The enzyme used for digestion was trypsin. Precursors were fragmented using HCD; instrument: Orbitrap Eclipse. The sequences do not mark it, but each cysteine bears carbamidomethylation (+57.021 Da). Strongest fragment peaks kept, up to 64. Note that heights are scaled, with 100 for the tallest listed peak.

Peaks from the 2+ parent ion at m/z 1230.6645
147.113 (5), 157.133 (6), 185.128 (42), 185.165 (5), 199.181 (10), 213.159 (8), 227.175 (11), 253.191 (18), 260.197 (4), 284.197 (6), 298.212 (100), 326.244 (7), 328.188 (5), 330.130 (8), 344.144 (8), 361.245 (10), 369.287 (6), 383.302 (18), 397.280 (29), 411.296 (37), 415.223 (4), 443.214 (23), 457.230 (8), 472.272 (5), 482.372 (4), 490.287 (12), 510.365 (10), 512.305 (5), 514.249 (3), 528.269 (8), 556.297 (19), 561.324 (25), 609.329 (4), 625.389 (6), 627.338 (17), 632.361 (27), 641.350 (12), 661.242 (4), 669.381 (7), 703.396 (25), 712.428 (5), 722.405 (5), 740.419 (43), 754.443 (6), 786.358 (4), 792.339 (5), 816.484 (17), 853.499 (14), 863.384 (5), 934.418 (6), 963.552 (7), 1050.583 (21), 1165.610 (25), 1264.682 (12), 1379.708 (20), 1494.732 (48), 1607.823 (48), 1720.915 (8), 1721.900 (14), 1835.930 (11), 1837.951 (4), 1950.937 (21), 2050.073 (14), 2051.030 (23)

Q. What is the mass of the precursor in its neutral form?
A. First m/z − 1.00728, then × 2: 2459.314 Da.

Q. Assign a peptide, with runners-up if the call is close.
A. IAIIVDDIIDDVDSFLAAAETLK (99%)

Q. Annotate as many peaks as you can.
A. 298.212 (b3), 1494.732 (y14), 1607.823 (y15), 740.419 (b7), 185.128 (b2), 411.296 (b4), 397.280 (internal-AIIV), 632.361 (y6), 561.324 (y5), 1165.610 (y11), 703.396 (y7), 443.214 (internal-IVDD), 1050.583 (y10), 1379.708 (y13), 383.302 (a4), 816.484 (y8), 853.499 (b8), 490.287 (y4), 1264.682 (y12), 1835.930 (y17), 227.175 (internal-II), 510.365 (b5), 199.181 (internal-II-CO), 361.245 (y3), 330.130 (internal-VDD), 213.159 (internal-IV), 1720.915 (y16), 344.144 (internal-DDI), 457.230 (internal-DDII), 326.244 (internal-IIV), 963.552 (y9), 157.133 (a2), 625.389 (b6), 147.113 (y1), 722.405 (b7-H2O), 328.188 (internal-IVD), 472.272 (y4-H2O), 712.428 (a7), 185.165 (internal-IV-CO), 260.197 (y2), 482.372 (a5)

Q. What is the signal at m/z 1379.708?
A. The peak at m/z 1379.708 belongs to y13, i.e. the last 13 residues (DVDSFLAAAETLK), charge 1+.